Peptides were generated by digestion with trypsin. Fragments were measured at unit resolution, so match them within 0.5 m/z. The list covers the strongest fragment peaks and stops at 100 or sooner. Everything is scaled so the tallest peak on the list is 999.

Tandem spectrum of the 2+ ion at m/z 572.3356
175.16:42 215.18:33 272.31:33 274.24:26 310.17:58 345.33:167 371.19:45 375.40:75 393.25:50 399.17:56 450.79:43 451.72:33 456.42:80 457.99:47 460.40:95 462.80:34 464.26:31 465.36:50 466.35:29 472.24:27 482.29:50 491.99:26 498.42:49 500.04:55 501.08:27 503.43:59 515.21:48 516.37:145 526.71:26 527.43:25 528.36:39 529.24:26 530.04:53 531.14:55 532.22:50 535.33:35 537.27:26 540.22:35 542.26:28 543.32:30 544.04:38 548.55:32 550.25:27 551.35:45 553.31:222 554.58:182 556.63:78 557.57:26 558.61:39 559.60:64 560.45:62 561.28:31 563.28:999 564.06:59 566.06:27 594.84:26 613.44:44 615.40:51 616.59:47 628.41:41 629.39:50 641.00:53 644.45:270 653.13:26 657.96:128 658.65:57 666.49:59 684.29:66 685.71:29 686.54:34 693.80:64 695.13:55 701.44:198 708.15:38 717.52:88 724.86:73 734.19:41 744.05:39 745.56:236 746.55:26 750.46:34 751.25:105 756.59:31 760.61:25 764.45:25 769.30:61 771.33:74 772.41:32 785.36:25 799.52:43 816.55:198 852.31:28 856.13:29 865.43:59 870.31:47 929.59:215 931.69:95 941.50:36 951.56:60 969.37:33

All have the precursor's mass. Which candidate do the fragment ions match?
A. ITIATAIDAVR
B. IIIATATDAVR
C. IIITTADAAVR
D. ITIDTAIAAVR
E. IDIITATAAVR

It is A, ITIATAIDAVR. Tally of matched b and y ions: 16 for A, 9 for B, 9 for C, 14 for D and 8 for E.

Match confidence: 90%
Identified fragments: 175.16 [y1] | 274.24 [y2] | 345.33 [y3] | 460.40 [y4] | 644.45 [y6] | 745.56 [y7] | 816.55 [y8] | 929.59 [y9] | 215.18 [b2] | 456.42 [y9-18^2+] | 666.49 [b7-18] | 563.28 [precursor-18^2+] | 746.55 [y7 isotope]